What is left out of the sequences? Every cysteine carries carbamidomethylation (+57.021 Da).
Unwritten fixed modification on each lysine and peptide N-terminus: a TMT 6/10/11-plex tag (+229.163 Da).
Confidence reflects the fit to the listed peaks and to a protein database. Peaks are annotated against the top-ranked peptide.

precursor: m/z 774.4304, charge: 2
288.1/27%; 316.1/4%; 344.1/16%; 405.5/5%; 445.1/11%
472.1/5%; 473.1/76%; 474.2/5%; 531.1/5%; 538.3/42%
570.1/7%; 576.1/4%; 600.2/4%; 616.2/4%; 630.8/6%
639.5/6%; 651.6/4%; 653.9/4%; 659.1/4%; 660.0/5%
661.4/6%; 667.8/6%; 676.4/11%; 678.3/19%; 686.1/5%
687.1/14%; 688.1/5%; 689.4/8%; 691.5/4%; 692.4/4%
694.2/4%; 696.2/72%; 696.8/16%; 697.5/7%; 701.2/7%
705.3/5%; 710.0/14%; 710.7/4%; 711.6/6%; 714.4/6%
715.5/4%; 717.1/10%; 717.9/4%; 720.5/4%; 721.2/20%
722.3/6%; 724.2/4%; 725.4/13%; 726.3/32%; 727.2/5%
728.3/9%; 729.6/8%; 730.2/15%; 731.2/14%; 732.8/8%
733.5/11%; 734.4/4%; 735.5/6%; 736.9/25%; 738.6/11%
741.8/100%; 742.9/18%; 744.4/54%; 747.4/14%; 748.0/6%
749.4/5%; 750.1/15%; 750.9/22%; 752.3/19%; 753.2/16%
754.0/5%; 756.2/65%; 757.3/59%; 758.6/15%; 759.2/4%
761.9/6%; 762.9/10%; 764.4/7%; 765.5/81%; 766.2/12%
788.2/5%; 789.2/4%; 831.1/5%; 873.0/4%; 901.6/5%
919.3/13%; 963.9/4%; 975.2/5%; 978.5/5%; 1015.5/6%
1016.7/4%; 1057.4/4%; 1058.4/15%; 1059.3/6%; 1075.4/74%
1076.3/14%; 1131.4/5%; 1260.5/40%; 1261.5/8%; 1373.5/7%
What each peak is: 288.1 y2, 531.1 y4, 978.5 y8, 1075.4 y9, 538.3 y9^2+, 344.1 b1, 473.1 b2, 764.4 b5, 1260.5 b9, 1057.4 y9-18, 747.4 b5-17, 316.1 a1, 445.1 a2, 765.5 prec-18^2+, 474.2 b2 M+1, 1076.3 y9 M+1, 1261.5 b9 M+1
Ranking:
#1 NEPPPPRNELR (0.99)
Modifications: only the fixed ones | Elemental formula: C64[13C]4H111N20[15N]O20 | Mass error: +2.8 ppm | Intensity explained: 30% | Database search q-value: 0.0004 | Organism: Homo sapiens

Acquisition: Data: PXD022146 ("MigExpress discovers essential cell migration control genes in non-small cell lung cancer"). The sample derives from Homo sapiens. Proteomes of 54 non-small cell lung cancer cell lines, classed by measured migration speed, were profiled to find genes whose expression differs between fast- and slow-migrating cells. Cell lines were multiplexed with TMT10plex together with a pooled reference, and each plex was fractionated before LC-MS. Digestion was done with trypsin. Instrument: Orbitrap Fusion Lumos, CID. Fragment masses are of low resolution, good to about 0.5 m/z.